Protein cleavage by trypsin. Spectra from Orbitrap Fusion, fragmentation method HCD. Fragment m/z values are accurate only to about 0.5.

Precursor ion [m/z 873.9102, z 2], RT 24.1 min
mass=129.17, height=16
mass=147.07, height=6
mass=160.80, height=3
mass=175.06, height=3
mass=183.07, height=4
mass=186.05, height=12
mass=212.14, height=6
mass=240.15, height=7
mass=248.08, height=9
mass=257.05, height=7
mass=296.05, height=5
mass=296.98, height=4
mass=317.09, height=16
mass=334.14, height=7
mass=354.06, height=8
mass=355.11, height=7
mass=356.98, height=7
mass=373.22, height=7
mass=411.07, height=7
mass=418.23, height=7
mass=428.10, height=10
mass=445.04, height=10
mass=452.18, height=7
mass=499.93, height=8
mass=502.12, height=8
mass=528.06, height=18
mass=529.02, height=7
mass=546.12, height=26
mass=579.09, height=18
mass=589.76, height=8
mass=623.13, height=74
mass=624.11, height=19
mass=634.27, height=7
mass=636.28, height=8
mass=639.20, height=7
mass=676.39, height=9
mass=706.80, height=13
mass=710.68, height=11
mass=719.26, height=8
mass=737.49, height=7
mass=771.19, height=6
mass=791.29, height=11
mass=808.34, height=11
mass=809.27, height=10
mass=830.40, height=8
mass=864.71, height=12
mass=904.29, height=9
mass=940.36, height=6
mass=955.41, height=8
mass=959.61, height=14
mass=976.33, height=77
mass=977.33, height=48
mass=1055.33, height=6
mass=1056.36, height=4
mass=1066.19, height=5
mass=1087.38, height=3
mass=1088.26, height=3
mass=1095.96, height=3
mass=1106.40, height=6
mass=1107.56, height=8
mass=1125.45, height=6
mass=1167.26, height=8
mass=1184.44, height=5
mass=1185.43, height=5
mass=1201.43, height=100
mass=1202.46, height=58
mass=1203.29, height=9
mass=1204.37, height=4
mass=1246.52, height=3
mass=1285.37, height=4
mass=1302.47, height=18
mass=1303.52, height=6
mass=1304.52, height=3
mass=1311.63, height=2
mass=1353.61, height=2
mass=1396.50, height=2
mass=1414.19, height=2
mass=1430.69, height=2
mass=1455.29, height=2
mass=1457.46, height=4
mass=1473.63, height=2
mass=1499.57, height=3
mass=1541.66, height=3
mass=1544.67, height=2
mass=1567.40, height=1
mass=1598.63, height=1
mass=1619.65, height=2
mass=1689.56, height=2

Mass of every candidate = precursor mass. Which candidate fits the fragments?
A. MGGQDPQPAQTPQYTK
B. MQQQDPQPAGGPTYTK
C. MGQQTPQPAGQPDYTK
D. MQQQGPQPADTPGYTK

Option C. Matched b and y ion counts: 7 for A, 5 for B, 14 for C and 5 for D.

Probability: 99%
Fragment ions: 1201.43 (y11), 976.33 (y9), 623.13 (y5), 1202.46 (y11 isotope), 977.33 (y9 isotope), 546.12 (b5), 624.11 (y5 isotope), 528.06 (b5-H2O), 1302.47 (y12), 317.09 (b3), 706.80 (y13-H2O²⁺), 864.71 (parent-H2O²⁺), 808.34 (y7), 791.29 (y7-NH3), 428.10 (b4-NH3), 445.04 (b4), 248.08 (y2), 411.07 (y3), 771.19 (b7), 1303.52 (y12 isotope), 147.07 (y1), 1106.40 (b11-H2O), 1184.44 (y11-NH3), 1541.66 (y14-NH3), 1499.57 (b14), 1087.38 (y10-NH3), 1430.69 (y13), 1598.63 (y15-NH3)